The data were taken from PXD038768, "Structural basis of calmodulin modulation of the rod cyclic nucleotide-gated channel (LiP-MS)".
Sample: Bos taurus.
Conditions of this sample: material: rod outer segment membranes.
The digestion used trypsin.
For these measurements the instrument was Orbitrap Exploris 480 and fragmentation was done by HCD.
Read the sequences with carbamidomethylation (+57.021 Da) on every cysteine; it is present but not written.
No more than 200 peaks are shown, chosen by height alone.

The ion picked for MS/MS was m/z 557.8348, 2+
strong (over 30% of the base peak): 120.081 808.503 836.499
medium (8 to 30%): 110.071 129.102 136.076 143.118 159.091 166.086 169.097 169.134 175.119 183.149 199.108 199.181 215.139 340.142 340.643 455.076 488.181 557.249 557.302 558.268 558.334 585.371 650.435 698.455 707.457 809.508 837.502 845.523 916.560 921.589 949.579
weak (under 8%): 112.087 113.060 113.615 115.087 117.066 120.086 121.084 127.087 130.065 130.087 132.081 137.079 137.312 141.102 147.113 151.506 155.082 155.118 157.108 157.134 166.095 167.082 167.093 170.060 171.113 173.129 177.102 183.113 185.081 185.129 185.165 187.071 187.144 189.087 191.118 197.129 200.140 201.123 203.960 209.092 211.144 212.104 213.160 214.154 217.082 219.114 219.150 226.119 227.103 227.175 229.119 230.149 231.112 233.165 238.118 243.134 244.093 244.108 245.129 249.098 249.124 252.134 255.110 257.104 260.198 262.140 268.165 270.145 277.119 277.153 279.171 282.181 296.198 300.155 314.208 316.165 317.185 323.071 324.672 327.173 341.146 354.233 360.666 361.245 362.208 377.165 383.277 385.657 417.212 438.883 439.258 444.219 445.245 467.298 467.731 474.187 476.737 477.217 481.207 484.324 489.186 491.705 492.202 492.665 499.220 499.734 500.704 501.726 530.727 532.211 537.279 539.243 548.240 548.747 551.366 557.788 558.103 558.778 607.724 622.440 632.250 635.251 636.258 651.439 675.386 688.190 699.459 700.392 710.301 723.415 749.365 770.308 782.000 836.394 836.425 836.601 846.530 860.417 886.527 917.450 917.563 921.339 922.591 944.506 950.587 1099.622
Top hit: TPAFLTPVLR (confidence 99%)
PTMs: none
Elemental formula: C53H87N13O13
Calculated mass: 1113.6546 Da
Share of listed intensity explained: 19%
Bond coverage: 6 of 9
Protein's organism: Bos taurus
Observed mass: 1113.655 Da
Residues the ladder does not order: T1-P2, P7-L9
Marked peaks:
| m/z | ion |
|---|---|
| 112.087 | Imm-R-NH3 |
| 120.081 | Imm-F |
| 121.084 | Imm-F iso1 |
| 157.108 | y1-H2O |
| 171.113 | a2 |
| 175.119 | y1 |
| 199.108 | b2 |
| 252.134 | b3-H2O |
| 270.145 | b3 |
| 316.165 | internal PAF |
| 362.208 | internal FLT |
| 417.212 | b4 |
| 467.298 | y4-NH3 |
| 484.324 | y4 |
| 585.371 | y5 |
| 698.455 | y6 |
| 699.459 | y6 iso1 |
| 845.523 | y7 |
| 846.530 | y7 iso1 |
| 916.560 | y8 |
| 917.563 | y8 iso1 |